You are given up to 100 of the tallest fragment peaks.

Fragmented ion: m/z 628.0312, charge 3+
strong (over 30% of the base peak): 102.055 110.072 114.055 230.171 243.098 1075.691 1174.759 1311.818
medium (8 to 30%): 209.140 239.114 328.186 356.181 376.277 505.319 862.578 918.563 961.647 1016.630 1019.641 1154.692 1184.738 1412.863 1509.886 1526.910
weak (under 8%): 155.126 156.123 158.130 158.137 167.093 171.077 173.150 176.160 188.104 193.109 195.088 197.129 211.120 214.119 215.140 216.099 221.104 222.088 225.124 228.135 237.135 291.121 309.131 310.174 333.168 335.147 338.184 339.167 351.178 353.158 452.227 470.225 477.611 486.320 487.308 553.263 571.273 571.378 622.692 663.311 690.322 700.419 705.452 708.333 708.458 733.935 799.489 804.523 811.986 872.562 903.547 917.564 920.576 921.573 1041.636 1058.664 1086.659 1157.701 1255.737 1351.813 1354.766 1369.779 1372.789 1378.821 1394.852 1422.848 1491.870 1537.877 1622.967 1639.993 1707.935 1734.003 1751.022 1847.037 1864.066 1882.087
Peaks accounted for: y1 = 376.277; y2 = 505.319; y3 = 862.578; y4 = 961.647; y5 = 1075.691; y6 = 1174.759; y7 = 1311.818; y8 = 1412.863; y9 = 1526.910; y10 = 1639.993; b1 = 114.055; b2 = 243.098; b3 = 356.181; b4 = 470.225; b5 = 571.273; b6 = 708.333; y2-H2O = 487.308; y5-NH3 = 1058.664; y8-H2O = 1394.852; y9-NH3 = 1509.886; y10-NH3 = 1622.967; y10-NH3++ = 811.986; y11-H2O = 1751.022; b5-H2O = 553.263; b6-H2O = 690.322; a3 = 328.186; prec = 1882.087; int NT-CO = 188.104; int HV-CO = 209.140; int TH-CO = 211.120; int VN = 214.119; int NT = 216.099; int TH-H2O = 221.104; int LN = 228.135; int HV = 237.135; int TH = 239.114; int NTH-H2O = 335.147; int THV = 338.184; int HVN = 351.178; int NTH = 353.158; int NTHV = 452.227; int NVK[TMT6plex] = 571.378; int NVK[TMT6plex]E = 700.419; imm. E = 102.055; imm. H = 110.072; whole tag = 230.171
Suggested sequence: [Acetyl]-AELNTHVNVK[TMT6plex]EK[TMT6plex]
ID confidence: 99%
Formula: C77[13C]8H142N20[15N]2O25 | Theoretical neutral mass: 1881.0726 Da | Bonds covered: 11 of 11 | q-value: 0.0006 | Protein: SPATS2-like protein (SPATS2L, Q9NUQ6) | Location: 2-13 | Organism: Homo sapiens | Order taken from the database: none

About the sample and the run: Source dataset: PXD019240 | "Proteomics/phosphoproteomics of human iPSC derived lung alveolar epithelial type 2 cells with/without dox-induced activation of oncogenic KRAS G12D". Sample organism: Homo sapiens. Conditions of this sample: strain: iPSC line with NKX2-1 GFP and SFTPC tdTomato reporters; material: iPSC-derived alveolar epithelial type 2 cells; genotype: doxycycline-inducible KRAS G12D in AAVS1; extract: whole proteome; tmt mix: doxycycline vs vehicle. enzyme=trypsin. The spectra were recorded on Q Exactive HF-X. The software merged each recognised isotope cluster into one peak at charge 1.